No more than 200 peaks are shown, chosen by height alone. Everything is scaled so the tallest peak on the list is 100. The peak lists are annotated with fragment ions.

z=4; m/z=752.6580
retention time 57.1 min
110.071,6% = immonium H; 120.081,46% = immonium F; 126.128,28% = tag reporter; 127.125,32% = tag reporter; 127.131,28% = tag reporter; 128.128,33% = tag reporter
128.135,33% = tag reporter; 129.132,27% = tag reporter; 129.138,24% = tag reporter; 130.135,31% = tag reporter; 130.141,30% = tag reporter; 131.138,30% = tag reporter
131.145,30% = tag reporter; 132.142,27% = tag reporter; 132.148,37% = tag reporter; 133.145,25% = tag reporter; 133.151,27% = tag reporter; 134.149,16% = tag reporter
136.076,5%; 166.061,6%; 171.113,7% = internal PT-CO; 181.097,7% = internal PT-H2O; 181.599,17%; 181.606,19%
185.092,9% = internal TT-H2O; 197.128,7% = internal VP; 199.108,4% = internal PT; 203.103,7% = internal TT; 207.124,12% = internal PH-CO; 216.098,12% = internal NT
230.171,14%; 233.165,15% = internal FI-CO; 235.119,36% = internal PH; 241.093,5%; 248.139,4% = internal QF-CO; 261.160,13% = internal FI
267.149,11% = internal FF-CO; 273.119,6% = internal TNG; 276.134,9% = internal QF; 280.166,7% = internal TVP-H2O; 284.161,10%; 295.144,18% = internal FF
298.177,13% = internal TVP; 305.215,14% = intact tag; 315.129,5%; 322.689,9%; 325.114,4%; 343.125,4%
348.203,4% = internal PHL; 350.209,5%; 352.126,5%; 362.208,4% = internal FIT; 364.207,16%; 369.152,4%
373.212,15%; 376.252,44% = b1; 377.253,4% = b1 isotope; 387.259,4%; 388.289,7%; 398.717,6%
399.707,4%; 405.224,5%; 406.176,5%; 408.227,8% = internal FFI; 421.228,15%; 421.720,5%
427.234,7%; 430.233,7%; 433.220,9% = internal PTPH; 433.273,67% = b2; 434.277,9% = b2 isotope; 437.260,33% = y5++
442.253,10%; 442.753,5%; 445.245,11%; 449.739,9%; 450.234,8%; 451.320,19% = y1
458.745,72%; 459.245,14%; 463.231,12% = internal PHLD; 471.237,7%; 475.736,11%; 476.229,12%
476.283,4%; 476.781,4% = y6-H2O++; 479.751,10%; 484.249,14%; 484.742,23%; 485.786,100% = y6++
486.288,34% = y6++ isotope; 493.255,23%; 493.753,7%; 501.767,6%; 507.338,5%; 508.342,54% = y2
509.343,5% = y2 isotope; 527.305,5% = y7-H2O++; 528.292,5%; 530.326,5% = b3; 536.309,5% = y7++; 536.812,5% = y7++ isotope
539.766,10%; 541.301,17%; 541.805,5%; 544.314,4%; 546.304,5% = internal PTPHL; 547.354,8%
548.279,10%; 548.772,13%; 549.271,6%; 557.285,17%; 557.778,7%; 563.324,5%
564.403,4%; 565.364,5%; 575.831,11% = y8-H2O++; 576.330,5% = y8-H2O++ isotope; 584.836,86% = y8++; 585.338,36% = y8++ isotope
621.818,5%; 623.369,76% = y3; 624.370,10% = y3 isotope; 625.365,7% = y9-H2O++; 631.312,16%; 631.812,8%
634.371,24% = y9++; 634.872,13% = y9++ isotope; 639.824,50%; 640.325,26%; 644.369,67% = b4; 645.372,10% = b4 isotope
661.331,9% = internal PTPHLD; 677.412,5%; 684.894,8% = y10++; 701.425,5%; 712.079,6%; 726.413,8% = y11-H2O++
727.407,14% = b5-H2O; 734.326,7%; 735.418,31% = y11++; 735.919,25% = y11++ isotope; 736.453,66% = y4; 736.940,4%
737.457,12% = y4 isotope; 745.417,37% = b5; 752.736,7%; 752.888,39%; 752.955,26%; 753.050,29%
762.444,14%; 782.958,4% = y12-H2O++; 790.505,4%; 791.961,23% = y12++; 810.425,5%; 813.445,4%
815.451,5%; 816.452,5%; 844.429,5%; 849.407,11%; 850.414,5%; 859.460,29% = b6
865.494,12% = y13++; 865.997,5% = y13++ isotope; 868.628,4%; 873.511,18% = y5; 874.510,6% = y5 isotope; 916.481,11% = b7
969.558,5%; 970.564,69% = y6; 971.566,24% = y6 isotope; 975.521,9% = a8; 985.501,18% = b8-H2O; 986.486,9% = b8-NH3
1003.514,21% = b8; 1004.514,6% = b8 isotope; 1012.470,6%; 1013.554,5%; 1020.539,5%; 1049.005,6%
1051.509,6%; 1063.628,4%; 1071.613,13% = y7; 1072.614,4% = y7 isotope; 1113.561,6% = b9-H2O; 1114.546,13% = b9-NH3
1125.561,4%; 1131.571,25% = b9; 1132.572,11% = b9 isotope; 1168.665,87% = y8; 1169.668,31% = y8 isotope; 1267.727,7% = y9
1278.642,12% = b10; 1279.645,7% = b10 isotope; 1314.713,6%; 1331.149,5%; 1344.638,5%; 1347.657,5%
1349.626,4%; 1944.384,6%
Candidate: [TMTpro]-AGPNTNGSQFFITTVPTPHLDGK[TMTpro] - 0.99
Mods: a TMTpro tag on the N-terminus and a TMTpro tag on K23 | Elemental formula: C123[13C]14H213N31[15N]4O40 | Monoisotopic mass: 3006.6060 Da | Backbone bonds with an ion: 22 of 22 | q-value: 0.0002 | Taxon: Mus musculus | Observed mass: 3006.603 Da | Termini: one end was not made by the enzyme

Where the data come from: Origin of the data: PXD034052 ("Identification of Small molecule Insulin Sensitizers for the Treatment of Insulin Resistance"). The sample derives from Mus musculus. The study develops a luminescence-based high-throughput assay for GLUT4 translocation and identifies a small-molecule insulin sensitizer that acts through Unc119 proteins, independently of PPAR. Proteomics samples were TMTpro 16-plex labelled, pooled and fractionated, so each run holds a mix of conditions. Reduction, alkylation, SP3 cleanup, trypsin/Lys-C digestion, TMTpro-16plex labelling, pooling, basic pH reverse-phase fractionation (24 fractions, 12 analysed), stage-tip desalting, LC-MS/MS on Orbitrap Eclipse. Sample details: multiplex: pooled TMTpro-16plex channels of mixed experimental conditions. The peptides result from digestion with trypsin. Instrument: Orbitrap Eclipse (fragmentation by HCD).